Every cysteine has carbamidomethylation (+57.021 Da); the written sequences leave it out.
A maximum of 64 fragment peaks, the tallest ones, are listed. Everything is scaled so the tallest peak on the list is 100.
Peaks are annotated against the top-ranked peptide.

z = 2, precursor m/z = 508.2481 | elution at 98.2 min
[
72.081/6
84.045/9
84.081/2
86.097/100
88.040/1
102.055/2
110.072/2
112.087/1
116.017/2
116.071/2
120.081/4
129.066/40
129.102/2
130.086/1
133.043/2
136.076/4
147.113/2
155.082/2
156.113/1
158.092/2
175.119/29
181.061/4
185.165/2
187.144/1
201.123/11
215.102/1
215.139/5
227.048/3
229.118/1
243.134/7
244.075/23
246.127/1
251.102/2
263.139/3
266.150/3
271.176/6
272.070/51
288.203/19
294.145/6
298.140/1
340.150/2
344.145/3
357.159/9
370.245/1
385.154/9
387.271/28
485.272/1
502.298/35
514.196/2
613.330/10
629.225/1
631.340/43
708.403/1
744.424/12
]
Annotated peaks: 175.119 is y(1) | 288.203 is y(2) | 387.271 is y(3) | 502.298 is y(4) | 631.340 is y(5) | 744.424 is y(6) | 272.070 is b(2) | 385.154 is b(3) | 514.196 is b(4) | 629.225 is b(5) | 158.092 is y(1)-17 | 271.176 is y(2)-17 | 370.245 is y(3)-17 | 485.272 is y(4)-17 | 613.330 is y(5)-18 | 84.045 is a(1) | 244.075 is a(2) | 357.159 is a(3) | 215.102 is internal DV | 215.139 is internal IE-28 | 243.134 is internal IE | 344.145 is internal EDV | 72.081 is imm V | 86.097 is imm L/I | 88.040 is imm D | 102.055 is imm E | 112.087 is imm R-17 | 133.043 is imm C(cam)
Best match: (-17.03)-QCIEDVIR
Match probability: 99%
Modified residues: cyclisation to pyroglutamate on the N-terminus | Calculated mass: 1014.4804 Da | Share of listed intensity explained: 80% | Cleavages seen: 6 of 7 | Neutral mass: 1014.482 Da

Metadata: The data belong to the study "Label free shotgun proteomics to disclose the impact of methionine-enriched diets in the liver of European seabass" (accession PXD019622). The sample originates from Dicentrarchus labrax. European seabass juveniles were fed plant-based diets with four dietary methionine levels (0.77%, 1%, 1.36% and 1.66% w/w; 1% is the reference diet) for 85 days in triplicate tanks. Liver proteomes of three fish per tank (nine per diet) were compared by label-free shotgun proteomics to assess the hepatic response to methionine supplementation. Sample conditions: material: liver; time: 85 days of feeding. The protease used was trypsin. Instrument for these spectra: Q Exactive.